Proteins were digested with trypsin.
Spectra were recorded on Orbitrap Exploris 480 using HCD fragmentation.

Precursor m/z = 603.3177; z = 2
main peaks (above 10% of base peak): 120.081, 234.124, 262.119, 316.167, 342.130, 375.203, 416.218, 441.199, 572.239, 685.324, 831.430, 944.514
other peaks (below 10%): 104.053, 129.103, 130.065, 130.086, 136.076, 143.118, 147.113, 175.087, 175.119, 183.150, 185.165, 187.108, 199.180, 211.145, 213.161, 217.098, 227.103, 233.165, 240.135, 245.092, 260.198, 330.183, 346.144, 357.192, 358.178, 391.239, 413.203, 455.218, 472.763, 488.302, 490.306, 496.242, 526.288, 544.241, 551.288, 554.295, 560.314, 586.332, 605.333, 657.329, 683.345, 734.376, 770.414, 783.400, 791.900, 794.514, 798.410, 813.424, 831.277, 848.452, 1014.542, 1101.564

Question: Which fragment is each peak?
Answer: [(147.11, "y1 +K"), (260.20, "y2 +I"), (391.24, "y3 +M"), (490.31, "y4 +V"), (605.33, "y5 +D"), (734.38, "y6 +E"), (831.43, "y7 +P"), (416.22, "y7 2+"), (944.51, "y8 +L"), (472.76, "y8 2+"), (262.12, "b2 +NF"), (375.20, "b3 +L"), (129.10, "y1-H2O"), (130.09, "y1-NH3"), (813.42, "y7-H2O"), (245.09, "b2-NH3"), (357.19, "b3-H2O"), (358.18, "b3-NH3"), (234.12, "a2"), (183.15, "LP-CO internal"), (211.15, "LP internal"), (227.10, "PE internal"), (342.13, "PED internal"), (346.14, "DVM internal"), (441.20, "PEDV internal"), (455.22, "LPED internal"), (572.24, "PEDVM internal"), (685.32, "PEDVMI internal"), (104.05, "M immonium"), (120.08, "F immonium")]

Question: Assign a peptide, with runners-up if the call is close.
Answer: NFLPEDVMIK
Confidence: very strong

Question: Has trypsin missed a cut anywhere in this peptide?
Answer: Count: 0.

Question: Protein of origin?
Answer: ATP/GTP-binding site motif A (P-loop):PUA domain:Queuine/other tRNA-ribosyltransferase:Uncharacterized domain 2 (MMP1595, Q6LWV9, Methanococcus maripaludis), residues 422 to 431.

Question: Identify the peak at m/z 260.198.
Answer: m/z 260.198 is y2: the last 2 residues (IK), charge 1+.